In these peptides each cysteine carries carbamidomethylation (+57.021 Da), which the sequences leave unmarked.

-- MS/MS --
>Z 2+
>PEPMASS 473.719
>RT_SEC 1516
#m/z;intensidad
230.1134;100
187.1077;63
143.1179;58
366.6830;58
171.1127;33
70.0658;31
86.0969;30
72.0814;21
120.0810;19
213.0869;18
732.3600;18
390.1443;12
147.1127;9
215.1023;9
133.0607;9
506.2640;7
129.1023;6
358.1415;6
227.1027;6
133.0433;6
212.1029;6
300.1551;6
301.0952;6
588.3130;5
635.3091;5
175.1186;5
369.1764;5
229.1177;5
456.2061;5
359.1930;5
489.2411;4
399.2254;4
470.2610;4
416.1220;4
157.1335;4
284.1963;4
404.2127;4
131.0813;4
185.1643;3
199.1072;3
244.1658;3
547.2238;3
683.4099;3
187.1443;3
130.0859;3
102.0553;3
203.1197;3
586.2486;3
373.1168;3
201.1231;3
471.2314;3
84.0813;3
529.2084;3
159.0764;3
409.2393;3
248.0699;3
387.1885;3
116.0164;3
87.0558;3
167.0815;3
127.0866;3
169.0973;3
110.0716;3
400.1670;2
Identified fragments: 133.06 = y1, 230.11 = y2, 390.14 = y3, 171.11 = b2, 284.20 = b3, 399.23 = b4, 470.26 = b5, 212.10 = y2-H2O, 213.09 = y2-NH3, 373.12 = y3-NH3, 143.12 = a2, 131.08 = int AS-CO, 159.08 = int AS, 201.12 = int LD-CO, 229.12 = int LD, 248.07 = int SC, 300.16 = int LDA, 387.19 = int LDAS, 70.07 = immonium P, 72.08 = immonium V, 86.10 = immonium L/I, 87.06 = immonium N, 133.04 = immonium C(cam)
Leading candidate: AVLDASCPN (prob. 0.99)
Formula: C38H63N11O15S | Calculated mass: 945.4226 Da | From protein: Uncharacterized protein (PSYICH_LOCUS2983, A0A9P0CMK9) | Protein positions: 194-202 | Measured neutral mass: 945.423 Da

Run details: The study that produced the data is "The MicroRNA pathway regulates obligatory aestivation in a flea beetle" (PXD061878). The sample originates from Psylliodes chrysocephalus. Experimental condition: material: whole body, adult females (pool of 4). Digested with trypsin. Run on Q Exactive, fragmented with HCD.